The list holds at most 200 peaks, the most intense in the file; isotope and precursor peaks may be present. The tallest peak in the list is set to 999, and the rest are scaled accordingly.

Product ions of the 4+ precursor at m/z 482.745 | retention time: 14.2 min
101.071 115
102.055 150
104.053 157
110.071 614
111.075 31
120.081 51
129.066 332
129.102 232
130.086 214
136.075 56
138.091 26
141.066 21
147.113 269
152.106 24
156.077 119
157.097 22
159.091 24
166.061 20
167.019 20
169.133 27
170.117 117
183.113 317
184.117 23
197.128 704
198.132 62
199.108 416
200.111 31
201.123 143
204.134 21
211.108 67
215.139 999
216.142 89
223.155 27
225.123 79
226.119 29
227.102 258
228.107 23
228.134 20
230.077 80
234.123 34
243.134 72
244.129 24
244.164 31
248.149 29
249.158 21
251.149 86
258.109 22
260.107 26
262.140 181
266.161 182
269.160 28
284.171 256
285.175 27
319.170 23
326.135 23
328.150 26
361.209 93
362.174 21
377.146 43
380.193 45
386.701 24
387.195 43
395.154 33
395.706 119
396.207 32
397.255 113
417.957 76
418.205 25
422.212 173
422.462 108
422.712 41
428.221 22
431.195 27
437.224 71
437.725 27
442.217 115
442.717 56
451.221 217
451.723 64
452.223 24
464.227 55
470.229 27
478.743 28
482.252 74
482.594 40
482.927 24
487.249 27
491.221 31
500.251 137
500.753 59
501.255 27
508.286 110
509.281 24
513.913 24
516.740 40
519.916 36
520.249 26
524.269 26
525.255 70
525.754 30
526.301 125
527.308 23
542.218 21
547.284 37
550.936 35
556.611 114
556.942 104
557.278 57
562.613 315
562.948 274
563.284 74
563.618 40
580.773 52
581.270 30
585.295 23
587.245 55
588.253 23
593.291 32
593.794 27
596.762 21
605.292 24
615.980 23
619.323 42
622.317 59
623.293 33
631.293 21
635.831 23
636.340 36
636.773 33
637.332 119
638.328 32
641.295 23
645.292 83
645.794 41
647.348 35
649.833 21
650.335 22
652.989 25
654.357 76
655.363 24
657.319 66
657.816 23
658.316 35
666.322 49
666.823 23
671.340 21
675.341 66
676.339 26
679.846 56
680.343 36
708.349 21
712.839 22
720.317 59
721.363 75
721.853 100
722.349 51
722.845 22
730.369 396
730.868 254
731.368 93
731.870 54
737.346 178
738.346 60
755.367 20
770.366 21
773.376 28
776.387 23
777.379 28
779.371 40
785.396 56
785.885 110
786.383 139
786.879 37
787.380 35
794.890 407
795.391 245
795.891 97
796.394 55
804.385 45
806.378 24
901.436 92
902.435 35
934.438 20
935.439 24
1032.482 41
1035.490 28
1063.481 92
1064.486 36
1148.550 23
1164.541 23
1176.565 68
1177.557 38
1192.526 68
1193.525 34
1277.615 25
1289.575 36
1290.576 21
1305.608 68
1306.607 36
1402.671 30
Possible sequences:
1. EIPETTRTSQMQELHK [confident, 99%]
Mods: none | Chemical formula: C80H134N24O29S | Theoretical neutral mass: 1926.9469 Da | Protein: U4/U6 small nuclear ribonucleoprotein Prp4 (PRPF4, O43172) | Taxon: Homo sapiens | Neutral mass: 1926.951 Da
Peak labels: 101.07: immonium Q | 102.06: a1 | 104.05: immonium M | 110.07: immonium H | 111.08: immonium H M+1 | 129.10: y1-H2O | 130.09: y1-NH3 | 147.11: y1 | 199.11: PE-CO internal | 200.11: PE-CO internal M+1 | 215.14: a2 | 216.14: a2 M+1 | 223.16: LH-CO internal | 225.12: b2-H2O | 227.10: PE internal | 228.11: PE internal M+1 | 243.13: b2 | 251.15: LH internal | 258.11: QE internal | 260.11: QM internal | 266.16: y2-H2O | 284.17: y2 | 285.18: y2 M+1 | 319.17: y5-NH3(2+) | 328.15: PET internal | 380.19: ELH internal | 397.26: y3 | 422.21: y14(4+) | 422.46: y14(4+) M+1 | 422.71: y14(4+) M+2 | 451.22: b4-H2O | 452.22: b4-H2O M+1 | 487.25: y12(3+) | 508.29: y4-H2O | 526.30: y4 | 527.31: y4 M+1 | 562.61: y14(3+) | 562.95: y14(3+) M+1 | 563.28: y14(3+) M+2 | 563.62: y14(3+) M+3 | 585.30: PETTR internal | 636.34: y5-H2O | 637.33: y5-NH3 | 654.36: y5 | 655.36: y5 M+1 | 679.85: y11(2+) | 680.34: y11(2+) M+1 | 721.36: y12-H2O(2+) | 721.85: y12-NH3(2+) | 722.35: y12-NH3(2+) M+1 | 722.85: y12-NH3(2+) M+2 | 730.37: y12(2+) | 730.87: y12(2+) M+1 | 731.37: y12(2+) M+2 | 731.87: y12(2+) M+3 | 785.40: y6 | 785.89: y13-H2O(2+) | 786.38: y13-NH3(2+) | 786.88: y13-NH3(2+) M+1 | 787.38: y13-NH3(2+) M+2 | 794.89: y13(2+) | 795.39: y13(2+) M+1 | 795.89: y13(2+) M+2 | 796.39: y13(2+) M+3 | 1402.67: b12

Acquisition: The sample under study is from Homo sapiens. Sample conditions: method: Q Exactive, LC-MS/MS. Enzymatic digestion was performed using trypsin. Fragmentation type: HCD.